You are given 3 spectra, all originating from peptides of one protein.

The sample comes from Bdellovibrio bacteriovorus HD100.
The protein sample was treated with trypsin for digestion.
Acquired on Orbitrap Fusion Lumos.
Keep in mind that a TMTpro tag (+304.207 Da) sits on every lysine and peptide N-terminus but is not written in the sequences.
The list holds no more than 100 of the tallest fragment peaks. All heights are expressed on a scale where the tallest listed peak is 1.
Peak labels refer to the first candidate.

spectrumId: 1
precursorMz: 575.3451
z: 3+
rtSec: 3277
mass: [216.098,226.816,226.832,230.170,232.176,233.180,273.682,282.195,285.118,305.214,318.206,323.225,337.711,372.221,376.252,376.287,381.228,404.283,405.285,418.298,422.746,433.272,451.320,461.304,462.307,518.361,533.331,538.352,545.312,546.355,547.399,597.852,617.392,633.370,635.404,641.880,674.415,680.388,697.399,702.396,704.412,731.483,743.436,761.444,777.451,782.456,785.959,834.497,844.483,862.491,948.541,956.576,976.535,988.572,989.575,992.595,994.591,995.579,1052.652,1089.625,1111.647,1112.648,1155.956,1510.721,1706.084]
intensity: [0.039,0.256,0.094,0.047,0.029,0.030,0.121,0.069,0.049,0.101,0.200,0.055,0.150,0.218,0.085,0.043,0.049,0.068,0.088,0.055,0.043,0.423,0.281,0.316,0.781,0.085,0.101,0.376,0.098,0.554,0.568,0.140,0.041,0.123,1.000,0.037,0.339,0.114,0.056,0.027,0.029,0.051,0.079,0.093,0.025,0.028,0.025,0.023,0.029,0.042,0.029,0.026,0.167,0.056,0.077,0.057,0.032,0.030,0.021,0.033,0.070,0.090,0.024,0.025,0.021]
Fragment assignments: 635.404: y3, 546.355: b3, 433.272: b2, 538.352: y2, 674.415: b4, 451.320: y1, 318.206: y3²⁺, 976.535: b7, 305.214: cleaved tag, 761.444: b5, 518.361: a3, 376.252: b1, 743.436: b5-H2O, 862.491: b6, 617.392: y3-H2O, 216.098: int QS, 1089.625: b8, 844.483: b6-H2O, 948.541: a7, 834.497: a6
Assignment: AGLQSTNLPSK
Assignment confidence: 99%

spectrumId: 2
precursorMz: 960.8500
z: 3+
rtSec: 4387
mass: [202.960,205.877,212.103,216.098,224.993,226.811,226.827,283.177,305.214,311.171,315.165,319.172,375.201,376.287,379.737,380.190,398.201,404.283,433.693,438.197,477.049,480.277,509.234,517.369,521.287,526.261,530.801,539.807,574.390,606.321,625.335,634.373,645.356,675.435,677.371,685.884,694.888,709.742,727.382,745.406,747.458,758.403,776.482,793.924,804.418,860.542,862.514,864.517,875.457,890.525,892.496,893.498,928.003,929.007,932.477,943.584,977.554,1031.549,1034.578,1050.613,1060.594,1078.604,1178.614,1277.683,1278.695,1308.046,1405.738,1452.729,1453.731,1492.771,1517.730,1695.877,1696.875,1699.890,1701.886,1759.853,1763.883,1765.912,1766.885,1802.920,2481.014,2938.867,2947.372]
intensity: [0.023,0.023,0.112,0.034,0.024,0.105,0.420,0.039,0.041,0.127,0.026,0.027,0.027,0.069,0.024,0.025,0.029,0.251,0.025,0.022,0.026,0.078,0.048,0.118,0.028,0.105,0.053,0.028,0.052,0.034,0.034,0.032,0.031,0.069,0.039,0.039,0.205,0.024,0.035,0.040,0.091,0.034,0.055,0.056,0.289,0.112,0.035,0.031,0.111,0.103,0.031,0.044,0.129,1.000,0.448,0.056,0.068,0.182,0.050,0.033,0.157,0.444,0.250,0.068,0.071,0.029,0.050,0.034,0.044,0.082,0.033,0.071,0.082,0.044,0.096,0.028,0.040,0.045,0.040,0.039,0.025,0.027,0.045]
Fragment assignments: 932.477: y10, 1078.604: b8, 804.418: y8, 404.283: b1, 1178.614: y12, 1031.549: y11, 1060.594: b8-H2O, 311.171: int PNV, 517.369: b2, 212.103: int PN, 875.457: y9, 526.261: int PNVSGA, 890.525: b6, 1492.771: y16, 1278.695: y13 iso1, 376.287: a1, 675.435: b4, 1277.683: y13, 977.554: b7, 776.482: b5, 574.390: b3, 1405.738: y15, 305.214: cleaved tag, 1802.920: y19, 216.098: int TN, 606.321: y6, 1050.613: a8, 398.201: int PNVS, 375.201: int GAVF, 319.172: y3, 315.165: int VSGA
Assignment: VIGTTNSTPNVSGAVFVGAPTSTVSGR
Assignment confidence: 99%

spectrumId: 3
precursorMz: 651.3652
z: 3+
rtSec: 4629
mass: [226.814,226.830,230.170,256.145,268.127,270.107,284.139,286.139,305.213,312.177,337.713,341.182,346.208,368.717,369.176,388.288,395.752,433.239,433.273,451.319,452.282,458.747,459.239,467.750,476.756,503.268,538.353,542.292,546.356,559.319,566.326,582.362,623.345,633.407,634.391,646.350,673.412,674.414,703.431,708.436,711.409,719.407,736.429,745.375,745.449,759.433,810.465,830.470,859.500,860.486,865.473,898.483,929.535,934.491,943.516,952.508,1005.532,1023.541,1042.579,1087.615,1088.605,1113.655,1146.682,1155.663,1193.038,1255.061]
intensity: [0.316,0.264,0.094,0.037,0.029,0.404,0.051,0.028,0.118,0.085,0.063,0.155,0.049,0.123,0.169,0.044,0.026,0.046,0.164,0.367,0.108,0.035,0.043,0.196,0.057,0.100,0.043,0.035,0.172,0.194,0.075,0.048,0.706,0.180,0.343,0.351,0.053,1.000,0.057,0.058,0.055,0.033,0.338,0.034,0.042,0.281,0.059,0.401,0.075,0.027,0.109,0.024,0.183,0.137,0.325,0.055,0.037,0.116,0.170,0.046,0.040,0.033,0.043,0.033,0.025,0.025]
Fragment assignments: 623.345: b3, 830.470: y8, 646.350: y6, 736.429: b4, 759.433: y7, 559.319: y5, 929.535: y9, 934.491: b6-H2O, 305.213: cleaved tag, 1023.541: b7, 865.473: b5, 452.282: b1, 566.326: b2, 708.436: a4, 952.508: b6, 1087.615: y11, 1005.532: b7-H2O, 542.292: y5-NH3, 719.407: b4-NH3, 268.127: int SPT-H2O, 286.139: int SPT
Assignment: FNGLESAVAISPTSVR
Assignment confidence: 99%

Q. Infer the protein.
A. Fibronectin type-III domain-containing protein (Bd3028, Q6MIW7).